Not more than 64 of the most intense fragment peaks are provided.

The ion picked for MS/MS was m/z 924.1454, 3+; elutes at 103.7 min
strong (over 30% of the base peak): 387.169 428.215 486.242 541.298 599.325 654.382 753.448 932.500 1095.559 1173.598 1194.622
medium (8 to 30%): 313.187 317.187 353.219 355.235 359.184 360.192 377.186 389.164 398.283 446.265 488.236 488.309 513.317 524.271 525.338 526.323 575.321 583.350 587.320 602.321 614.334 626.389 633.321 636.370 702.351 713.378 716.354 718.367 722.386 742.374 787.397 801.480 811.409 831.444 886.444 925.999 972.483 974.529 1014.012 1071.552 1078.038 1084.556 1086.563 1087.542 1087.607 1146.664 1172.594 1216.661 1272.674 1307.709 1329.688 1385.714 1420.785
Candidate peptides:
- (fo)-NIMVIPDLYLNAGGVTVSYFEWLK (weak, 40%)
Fragment ions: b3 = 387.169 | b4 = 486.242 | y4 = 575.321 | b5 = 599.325 | int PDLYL = 602.321 | y5 = 722.386 | b7 = 811.409 | y7 = 972.483 | y8 = 1071.552 | y19-NH3++ = 1078.038 | y19++ = 1086.563 | b9 = 1087.542 | y9 = 1172.594 | b12 = 1385.714

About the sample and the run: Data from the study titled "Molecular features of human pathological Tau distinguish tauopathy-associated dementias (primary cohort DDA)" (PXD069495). The sample derives from Homo sapiens. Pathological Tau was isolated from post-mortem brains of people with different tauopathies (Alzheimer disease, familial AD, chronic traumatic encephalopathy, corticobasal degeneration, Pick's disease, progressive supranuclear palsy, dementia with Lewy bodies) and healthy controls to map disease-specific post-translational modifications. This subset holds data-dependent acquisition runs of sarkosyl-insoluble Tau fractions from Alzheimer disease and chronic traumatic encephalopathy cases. The sample: material: cerebral cortex; clinical group: chronic traumatic encephalopathy; extract: sarkosyl-insoluble fraction. The sample was digested using trypsin. Mass spectrometer: timsTOF Pro.